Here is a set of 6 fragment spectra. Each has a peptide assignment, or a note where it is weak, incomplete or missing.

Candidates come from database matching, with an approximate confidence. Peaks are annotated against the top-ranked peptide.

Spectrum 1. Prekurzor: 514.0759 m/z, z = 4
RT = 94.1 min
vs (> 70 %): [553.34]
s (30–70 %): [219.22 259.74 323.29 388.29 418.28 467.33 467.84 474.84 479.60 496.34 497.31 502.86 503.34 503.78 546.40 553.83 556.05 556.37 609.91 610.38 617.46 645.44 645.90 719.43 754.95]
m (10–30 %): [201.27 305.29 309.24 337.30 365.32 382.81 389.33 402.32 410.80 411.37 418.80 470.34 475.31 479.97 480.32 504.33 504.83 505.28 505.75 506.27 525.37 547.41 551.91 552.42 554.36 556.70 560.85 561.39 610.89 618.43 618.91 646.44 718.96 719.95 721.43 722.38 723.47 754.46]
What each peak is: y4 (388.29), y7++ (502.86), y8++ (553.34), y9++ (609.91), y10++ (645.44), y11++ (719.43), y12++ (754.95), b2 (546.40), b3++ (309.24), b4++ (382.81), b5++ (418.28), b6++ (474.84), b7++ (525.37), b8++ (560.85), b10+++ (556.37), b3 or b9++ (617.46), y4 M+1 (389.33), b2 M+1 (547.41)
Call: K(itraq8)IAFAITAIK(itraq8)GVGR
Estimated confidence: 95%

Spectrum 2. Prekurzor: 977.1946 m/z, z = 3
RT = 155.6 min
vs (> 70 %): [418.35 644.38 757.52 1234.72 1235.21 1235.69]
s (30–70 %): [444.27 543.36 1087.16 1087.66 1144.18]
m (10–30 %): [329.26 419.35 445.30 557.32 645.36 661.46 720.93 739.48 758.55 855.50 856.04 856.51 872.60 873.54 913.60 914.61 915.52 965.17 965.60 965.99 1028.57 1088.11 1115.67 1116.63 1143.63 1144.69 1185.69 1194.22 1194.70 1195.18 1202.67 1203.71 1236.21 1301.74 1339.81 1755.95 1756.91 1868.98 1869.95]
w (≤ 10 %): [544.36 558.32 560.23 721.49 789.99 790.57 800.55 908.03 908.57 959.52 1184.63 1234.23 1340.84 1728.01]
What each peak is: y3 (329.26), y4 (444.27), y5 (543.36), y6 (644.38), y7 (757.52), y8 (856.51), y9 (913.60), y10 (1028.57), y11 (1115.67), y12 (1202.67), y19++ (959.52), b1 (418.35), b5 (800.55), b6 (915.52), b10 (1339.81), b11++ (720.93), b14 (1728.01), b15++ (908.03), b19++ (1087.16), b20++ (1143.63), b21++ (1194.22), y7-H2O (739.48), y12-H2O (1184.63), b14-H2O++ (855.50), b22-H2O++ (1234.72), b1 M+1 (419.35), y4 M+1 (445.30), y5 M+1 (544.36), y6 M+1 (645.36), y7 M+1 (758.55), y9 M+1 (914.61), y11 M+1 (1116.63), y12 M+1 (1203.71), b10 M+1 (1340.84)
Call: (itraq8)-IPADVDPLTITSSLSSDGVLTVN(deam)GPR
Estimated confidence: 95%

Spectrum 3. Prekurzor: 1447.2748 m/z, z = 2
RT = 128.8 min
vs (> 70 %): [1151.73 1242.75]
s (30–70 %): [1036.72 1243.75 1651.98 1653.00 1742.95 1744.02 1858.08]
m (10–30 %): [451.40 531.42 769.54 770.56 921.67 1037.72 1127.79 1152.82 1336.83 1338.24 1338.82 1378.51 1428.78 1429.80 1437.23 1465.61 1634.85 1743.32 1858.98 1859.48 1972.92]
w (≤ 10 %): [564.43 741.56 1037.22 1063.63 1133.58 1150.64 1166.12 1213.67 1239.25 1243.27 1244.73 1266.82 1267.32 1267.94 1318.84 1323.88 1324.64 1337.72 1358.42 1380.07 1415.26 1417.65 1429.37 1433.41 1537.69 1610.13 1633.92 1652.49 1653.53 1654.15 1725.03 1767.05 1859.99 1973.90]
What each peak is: y1 (451.40), y2 (564.43), y5 (921.67), y6 (1036.72), y7 (1151.73), y8 (1266.82), y12 (1651.98), y13 (1767.05), b2 (531.42), b4 (769.54), b7 (1127.79), b8 (1242.75), b13 (1742.95), b14 (1858.08), b15 (1972.92), y12-H2O (1633.92), y12-NH3 (1634.85), b13-H2O (1725.03), a4 (741.56), b4 M+1 (770.56), y7 M+1 (1152.82), b14 M+1 (1858.98), b15 M+1 (1973.90)
Call: (itraq8)-IITHPNFN(deam)GNTLDN(deam)DIMLIK(itraq8)
Estimated confidence: 98%

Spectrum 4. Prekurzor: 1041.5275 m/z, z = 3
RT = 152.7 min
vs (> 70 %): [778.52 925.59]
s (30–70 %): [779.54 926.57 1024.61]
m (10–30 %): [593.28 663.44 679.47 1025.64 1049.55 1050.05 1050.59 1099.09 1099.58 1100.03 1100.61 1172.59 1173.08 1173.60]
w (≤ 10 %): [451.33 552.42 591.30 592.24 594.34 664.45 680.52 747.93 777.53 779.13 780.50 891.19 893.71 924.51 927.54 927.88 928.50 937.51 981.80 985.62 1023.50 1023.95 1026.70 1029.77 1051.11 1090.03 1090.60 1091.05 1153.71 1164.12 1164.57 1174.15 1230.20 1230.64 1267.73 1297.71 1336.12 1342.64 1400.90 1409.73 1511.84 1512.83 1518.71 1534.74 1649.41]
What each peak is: y1 (451.33), y2 (552.42), y4 (778.52), y5 (925.59), y6 (1024.61), y7 (1153.71), y8 (1267.73), y15++ (1050.59), y18++ (1230.20), b3 (663.44), b8 (1297.71), b10 (1511.84), b15++ (1049.55), b20++ (1336.12), b16-H2O++ (1090.03), b16++ or y16-H2O++ (1099.09), b17++ or y17-H2O++ (1172.59), y5 M+1 (926.57), y6 M+1 (1025.64), b10 M+1 (1512.83)
Call: (itraq8)-NMIPFDQM(ox)TIDDLNEVFPETK(itraq8) picked at isotope +1
Estimated confidence: 65%
Lower-ranked matches: (itraq8)-N(deam)MIPFDQM(ox)TIDDLNEVFPETK(itraq8) - 15%

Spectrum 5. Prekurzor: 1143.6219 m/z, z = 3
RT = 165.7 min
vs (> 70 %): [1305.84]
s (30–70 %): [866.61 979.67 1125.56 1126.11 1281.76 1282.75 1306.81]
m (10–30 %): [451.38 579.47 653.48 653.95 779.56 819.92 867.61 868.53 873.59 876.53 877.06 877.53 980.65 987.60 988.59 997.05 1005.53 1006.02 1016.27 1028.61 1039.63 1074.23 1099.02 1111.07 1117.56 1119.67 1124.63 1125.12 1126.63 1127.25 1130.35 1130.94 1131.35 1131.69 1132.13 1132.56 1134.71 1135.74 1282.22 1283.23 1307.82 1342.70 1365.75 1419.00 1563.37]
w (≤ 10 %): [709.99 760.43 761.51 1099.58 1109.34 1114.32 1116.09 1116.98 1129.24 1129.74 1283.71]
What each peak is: y1 (451.38), y2 (579.47), y4 (779.56), y5 (866.61), y6 (979.67), y9 (1305.84), y9++ (653.48), y10 (1419.00), y10++ (709.99), y16++ (1074.23), b4 (760.43), b5 (873.59), b6 (987.60), b7 (1134.71), b12++ (876.53), b14++ (1005.53), b8 or b19++ (1281.76), y5 M+1 (867.61), y6 M+1 (980.65), b6 M+1 (988.59), b7 M+1 (1135.74), y9 M+1 (1306.81)
Call: (itraq8)-NLEVLNFFN(deam)NQIEELPTQISSLQK(itraq8) picked at isotope +1
Estimated confidence: 20%
Lower-ranked matches: (itraq8)-NLEVLNFFNN(deam)QIEELPTQISSLQK(itraq8) picked at isotope +1 - 15%; (itraq8)-NLEVLN(deam)FFN(deam)NQIEELPTQISSLQK(itraq8) - 10%; (itraq8)-NLEVLNFFNN(deam)Q(deam)IEELPTQISSLQK(itraq8) - 5%

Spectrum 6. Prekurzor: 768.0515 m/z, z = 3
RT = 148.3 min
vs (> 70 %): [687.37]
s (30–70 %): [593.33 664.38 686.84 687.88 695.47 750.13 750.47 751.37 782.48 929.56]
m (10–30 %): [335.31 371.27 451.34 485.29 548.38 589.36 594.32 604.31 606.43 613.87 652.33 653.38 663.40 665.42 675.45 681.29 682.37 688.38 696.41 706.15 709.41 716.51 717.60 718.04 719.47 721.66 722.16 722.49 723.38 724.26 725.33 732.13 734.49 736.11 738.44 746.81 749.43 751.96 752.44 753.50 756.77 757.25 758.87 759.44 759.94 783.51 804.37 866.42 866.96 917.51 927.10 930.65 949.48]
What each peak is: y3 (371.27), y4 (485.29), y6 (695.47), y7 (782.48), y8 (929.56), b3 (606.43), b6 (949.48), b8++ (613.87), b9++ (687.37), b11++ (804.37), y6 M+1 (696.41), y7 M+1 (783.51), y8 M+1 (930.65)
Call: (itraq8)-ATEN(deam)DIYNFFSPLNPVR
Estimated confidence: 85%

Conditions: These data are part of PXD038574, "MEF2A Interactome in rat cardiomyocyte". The origin of the sample is Rattus norvegicus. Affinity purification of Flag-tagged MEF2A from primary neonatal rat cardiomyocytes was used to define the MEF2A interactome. Anti-Flag magnetic bead IP, acidic elution, trypsin digestion, iTRAQ 6-plex labelling, pooled, C18 desalting and high-pH reversed-phase fractionation; nano-LC C18 on Orbitrap Fusion with SPS-MS3 quantification. Sample details: strain: Sprague Dawley; material: primary neonatal cardiomyocytes; treatment: anti-Flag immunoprecipitation; medium: DMEM/F12 with 10% fetal bovine serum; mixed conditions: 3 Flag-MEF2A transfected and 3 non-transfected control IPs. The proteins were cleaved with trypsin. Instrument and fragmentation method: Orbitrap Fusion, CID. The fragment scans are low resolution (about ±0.5 m/z).